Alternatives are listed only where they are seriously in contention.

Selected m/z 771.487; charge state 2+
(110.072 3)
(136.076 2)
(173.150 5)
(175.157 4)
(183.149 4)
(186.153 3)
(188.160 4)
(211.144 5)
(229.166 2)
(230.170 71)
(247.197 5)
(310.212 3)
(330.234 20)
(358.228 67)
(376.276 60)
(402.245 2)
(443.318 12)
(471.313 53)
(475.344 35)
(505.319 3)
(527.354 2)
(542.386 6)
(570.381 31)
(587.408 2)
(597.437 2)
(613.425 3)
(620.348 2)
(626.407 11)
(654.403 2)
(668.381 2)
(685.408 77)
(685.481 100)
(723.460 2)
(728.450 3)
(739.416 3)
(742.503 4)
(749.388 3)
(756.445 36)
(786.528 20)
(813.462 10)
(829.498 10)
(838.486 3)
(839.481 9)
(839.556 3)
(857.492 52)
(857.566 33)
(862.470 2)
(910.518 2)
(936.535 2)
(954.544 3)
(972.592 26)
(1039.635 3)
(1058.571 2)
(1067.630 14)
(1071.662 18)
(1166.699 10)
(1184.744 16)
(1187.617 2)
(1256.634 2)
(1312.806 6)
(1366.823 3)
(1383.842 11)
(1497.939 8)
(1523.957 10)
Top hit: [TMT6plex]-QLVDATPIVK[TMT6plex] (confidence 99%)
Mods: a TMT 6/10/11-plex tag on the N-terminus and a TMT 6/10/11-plex tag on K10; Calculated mass: 1540.9594 Da; Matched intensity: 86%; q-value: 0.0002; Source protein: O-acetyltransferase OatA (oatA, Q99R71); Protein positions: 478-487; Organism: Staphylococcus aureus; Measured neutral mass: 1540.959 Da
What each peak is:
  183.15 internal PI-CO
  211.14 internal PI
  230.17 tag ion
  310.21 internal PIV
  330.23 a1
  358.23 b1
  376.28 y1
  443.32 a2
  471.31 b2
  475.34 y2
  542.39 a3
  570.38 b3
  668.38 b4-NH3
  685.41 b4
  685.48 y4
  728.45 a5
  739.42 b5-NH3
  756.45 b5
  786.53 y5
  829.50 a6
  839.48 b6-H2O
  839.56 y6-H2O
  857.49 b6
  857.57 y6
  936.54 b7-H2O
  954.54 b7
  972.59 y7
  1039.64 a8
  1067.63 b8
  1071.66 y8
  1166.70 b9
  1184.74 y9

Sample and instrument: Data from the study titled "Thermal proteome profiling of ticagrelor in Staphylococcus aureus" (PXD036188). Species sampled: Staphylococcus aureus. Recorded for this sample: tmt mix: ticagrelor doses and temperatures (2D thermal proteome profiling). Digested with trypsin. The peptides were measured on Q Exactive.